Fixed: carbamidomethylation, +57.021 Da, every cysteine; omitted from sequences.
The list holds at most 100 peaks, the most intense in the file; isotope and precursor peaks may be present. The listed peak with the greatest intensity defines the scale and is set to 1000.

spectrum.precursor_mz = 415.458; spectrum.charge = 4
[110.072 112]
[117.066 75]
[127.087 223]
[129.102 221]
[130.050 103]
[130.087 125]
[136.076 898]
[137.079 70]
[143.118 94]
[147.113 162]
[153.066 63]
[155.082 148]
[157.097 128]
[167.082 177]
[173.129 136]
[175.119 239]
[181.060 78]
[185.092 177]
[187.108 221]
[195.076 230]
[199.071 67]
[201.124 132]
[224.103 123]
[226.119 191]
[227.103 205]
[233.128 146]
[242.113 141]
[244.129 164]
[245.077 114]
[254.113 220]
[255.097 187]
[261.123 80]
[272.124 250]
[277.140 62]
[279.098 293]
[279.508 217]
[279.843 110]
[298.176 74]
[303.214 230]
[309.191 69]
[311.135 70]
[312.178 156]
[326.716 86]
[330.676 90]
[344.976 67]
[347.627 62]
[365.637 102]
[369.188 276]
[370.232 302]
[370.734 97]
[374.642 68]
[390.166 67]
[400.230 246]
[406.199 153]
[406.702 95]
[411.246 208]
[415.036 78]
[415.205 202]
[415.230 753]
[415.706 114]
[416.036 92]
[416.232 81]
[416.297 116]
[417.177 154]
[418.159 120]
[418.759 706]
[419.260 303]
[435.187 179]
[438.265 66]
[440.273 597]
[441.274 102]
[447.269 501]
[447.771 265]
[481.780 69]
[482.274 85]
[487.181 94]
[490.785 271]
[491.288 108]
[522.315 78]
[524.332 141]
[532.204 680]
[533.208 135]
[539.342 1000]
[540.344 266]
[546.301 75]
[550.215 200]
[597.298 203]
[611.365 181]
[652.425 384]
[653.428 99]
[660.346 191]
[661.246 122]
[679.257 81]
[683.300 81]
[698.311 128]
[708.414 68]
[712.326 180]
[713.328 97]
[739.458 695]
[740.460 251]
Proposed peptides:
1) QE(me)YDESGPSIVHRK (prob. 0.90)
Modifications: methylation on E2; Molecular formula: C71H111N21O25; Cleavages seen: 12 of 13; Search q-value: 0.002; Observed mass: 1657.803 Da
Assigned peaks:
147.113 → y1
303.214 → y2
440.273 → y3
539.342 → y4
652.425 → y5
326.716 → y5²⁺
739.458 → y6
370.232 → y6²⁺
418.759 → y7²⁺
279.508 → y7³⁺
447.269 → y8²⁺
490.785 → y9²⁺
272.124 → b2
435.187 → b3
550.215 → b4
679.257 → b5
129.102 → y1-H2O
130.087 → y1-NH3
522.315 → y4-NH3
438.265 → y8-H2O²⁺
481.780 → y9-H2O²⁺
482.274 → y9-NH3²⁺
546.301 → y10-H2O²⁺
254.113 → b2-H2O
255.097 → b2-NH3
417.177 → b3-H2O
418.159 → b3-NH3
532.204 → b4-H2O
661.246 → b5-H2O
244.129 → a2
127.087 → GP-CO internal
155.082 → GP internal
157.097 → PS-CO internal
167.082 → PS-H2O internal
173.129 → SI-CO internal
185.092 → PS internal
201.124 → SI internal
224.103 → SGP-H2O internal
242.113 → SGP internal
245.077 → DE internal
279.098 → YD internal
298.176 → PSI internal
110.072 → imm(H)
136.076 → imm(Y)
137.079 → imm(Y) isotope
279.843 → y7³⁺ isotope
370.734 → y6²⁺ isotope
419.260 → y7²⁺ isotope
441.274 → y3 isotope
447.771 → y8²⁺ isotope
491.288 → y9²⁺ isotope
533.208 → b4-H2O isotope
540.344 → y4 isotope
653.428 → y5 isotope
740.460 → y6 isotope

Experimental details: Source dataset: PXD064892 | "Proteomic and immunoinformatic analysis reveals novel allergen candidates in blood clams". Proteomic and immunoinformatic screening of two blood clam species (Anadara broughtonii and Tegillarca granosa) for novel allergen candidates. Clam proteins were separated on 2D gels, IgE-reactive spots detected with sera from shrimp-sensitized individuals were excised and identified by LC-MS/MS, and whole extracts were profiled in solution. The digest was prepared with trypsin. Spectra from Orbitrap Exploris 240.